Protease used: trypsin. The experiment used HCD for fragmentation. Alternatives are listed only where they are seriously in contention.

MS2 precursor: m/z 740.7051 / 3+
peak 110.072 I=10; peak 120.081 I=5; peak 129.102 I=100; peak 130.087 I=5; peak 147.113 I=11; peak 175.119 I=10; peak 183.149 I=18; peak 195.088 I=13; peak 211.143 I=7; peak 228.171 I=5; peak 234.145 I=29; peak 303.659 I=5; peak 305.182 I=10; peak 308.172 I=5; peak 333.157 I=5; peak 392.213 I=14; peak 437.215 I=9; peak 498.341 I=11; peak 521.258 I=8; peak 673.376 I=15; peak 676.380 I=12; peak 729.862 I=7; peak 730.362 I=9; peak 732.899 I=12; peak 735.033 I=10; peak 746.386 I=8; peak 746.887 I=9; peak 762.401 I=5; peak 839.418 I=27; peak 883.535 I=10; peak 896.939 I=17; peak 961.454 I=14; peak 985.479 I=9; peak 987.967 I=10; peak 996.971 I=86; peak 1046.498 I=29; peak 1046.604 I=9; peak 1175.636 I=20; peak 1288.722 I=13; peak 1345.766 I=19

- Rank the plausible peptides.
  #1 KVAEDGETREETLLQESASK, probability 99%

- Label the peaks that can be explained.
  147.113  y1
234.145  y2
305.182  y3
392.213  y4
521.258  y5
762.401  y7
746.386  y13++
839.418  y15++
896.939  y16++
961.454  y17++
996.971  y18++
1046.498  y19++
228.171  b2
729.862  b13++
129.102  y1-H2O
130.087  y1-NH3
987.967  y18-H2O++
211.143  b2-NH3
985.479  b18-NH3++
735.033  precursor-NH3+++
730.362  b13++ iso1
746.887  y13++ iso1

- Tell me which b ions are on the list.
  b2 and b13.

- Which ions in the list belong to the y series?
  y1, y2, y3, y4, y5, y7, y13, y15, y16, y17, y18 and y19.

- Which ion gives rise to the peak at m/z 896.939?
  That's y16++ at m/z 896.939, in other words the last 16 residues (DGETREETLLQESASK), charge 2+.